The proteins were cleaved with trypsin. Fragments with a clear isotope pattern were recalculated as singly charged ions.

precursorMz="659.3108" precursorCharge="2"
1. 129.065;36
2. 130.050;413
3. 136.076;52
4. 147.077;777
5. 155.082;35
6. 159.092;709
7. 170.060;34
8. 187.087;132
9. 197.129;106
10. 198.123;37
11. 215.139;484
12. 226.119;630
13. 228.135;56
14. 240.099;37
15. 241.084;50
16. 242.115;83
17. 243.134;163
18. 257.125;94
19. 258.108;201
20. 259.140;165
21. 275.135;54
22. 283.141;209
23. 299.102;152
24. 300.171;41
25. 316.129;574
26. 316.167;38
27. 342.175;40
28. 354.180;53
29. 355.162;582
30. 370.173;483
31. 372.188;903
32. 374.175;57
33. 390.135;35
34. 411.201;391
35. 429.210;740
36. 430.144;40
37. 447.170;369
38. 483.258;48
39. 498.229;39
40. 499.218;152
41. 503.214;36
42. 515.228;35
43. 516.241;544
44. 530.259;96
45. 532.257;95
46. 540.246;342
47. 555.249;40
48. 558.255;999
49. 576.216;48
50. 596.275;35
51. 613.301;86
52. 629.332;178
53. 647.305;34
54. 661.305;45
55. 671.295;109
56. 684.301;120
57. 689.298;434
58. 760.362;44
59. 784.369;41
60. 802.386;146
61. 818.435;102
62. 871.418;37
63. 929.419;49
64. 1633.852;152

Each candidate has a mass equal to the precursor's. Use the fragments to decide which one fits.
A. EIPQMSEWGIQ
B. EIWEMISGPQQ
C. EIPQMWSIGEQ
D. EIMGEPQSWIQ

B, sequence EIWEMISGPQQ.

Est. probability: 0.99
Annotated peaks: {"147.077": "y1", "275.135": "y2", "372.188": "y3", "516.241": "y5", "629.332": "y6", "760.362": "y7", "243.134": "b2", "429.210": "b3", "558.255": "b4", "689.298": "b5", "802.386": "b6", "129.065": "y1-H2O", "130.050": "y1-NH3", "257.125": "y2-H2O", "258.108": "y2-NH3", "354.180": "y3-H2O", "355.162": "y3-NH3", "498.229": "y5-H2O", "499.218": "y5-NH3", "411.201": "b3-H2O", "540.246": "b4-H2O", "671.295": "b5-H2O", "784.369": "b6-H2O", "215.139": "a2", "530.259": "a4", "661.305": "a5", "155.082": "internal GP", "198.123": "internal PQ-CO", "226.119": "internal PQ", "242.115": "internal SGP", "283.141": "internal GPQ", "300.171": "internal IW", "316.129": "internal WE", "370.173": "internal SGPQ", "374.175": "internal EMI", "447.170": "internal WEM", "159.092": "imm(W)"}